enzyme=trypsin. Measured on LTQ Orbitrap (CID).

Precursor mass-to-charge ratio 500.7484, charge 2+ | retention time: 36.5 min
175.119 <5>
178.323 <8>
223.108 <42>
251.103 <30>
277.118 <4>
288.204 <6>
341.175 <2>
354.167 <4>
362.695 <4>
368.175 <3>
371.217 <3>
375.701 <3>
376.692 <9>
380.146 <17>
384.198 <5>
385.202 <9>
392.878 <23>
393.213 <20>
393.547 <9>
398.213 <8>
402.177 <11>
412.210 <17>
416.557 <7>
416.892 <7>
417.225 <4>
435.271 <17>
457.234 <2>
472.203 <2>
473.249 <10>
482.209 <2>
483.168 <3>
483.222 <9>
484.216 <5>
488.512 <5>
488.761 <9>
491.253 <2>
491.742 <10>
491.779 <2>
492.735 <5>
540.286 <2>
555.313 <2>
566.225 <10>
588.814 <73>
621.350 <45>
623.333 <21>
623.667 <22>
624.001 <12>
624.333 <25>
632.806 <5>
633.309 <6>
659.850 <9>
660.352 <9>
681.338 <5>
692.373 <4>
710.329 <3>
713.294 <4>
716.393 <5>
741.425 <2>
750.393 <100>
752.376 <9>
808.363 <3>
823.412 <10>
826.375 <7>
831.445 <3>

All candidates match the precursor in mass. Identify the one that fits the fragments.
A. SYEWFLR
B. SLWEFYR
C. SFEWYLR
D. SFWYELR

Candidate A, SYEWFLR. Ion types: b and y; matched: 12 for A, 3 for B, 5 for C and 5 for D.

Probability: 99%
What each peak is: 750.393 y5, 621.350 y4, 223.108 a2, 251.103 b2, 435.271 y3, 380.146 b3, 491.742 precursor-H2O++, 566.225 b4, 826.375 b6, 288.204 y2, 175.119 y1, 713.294 b5, 808.363 b6-H2O, 375.701 y5++, 457.234 y6++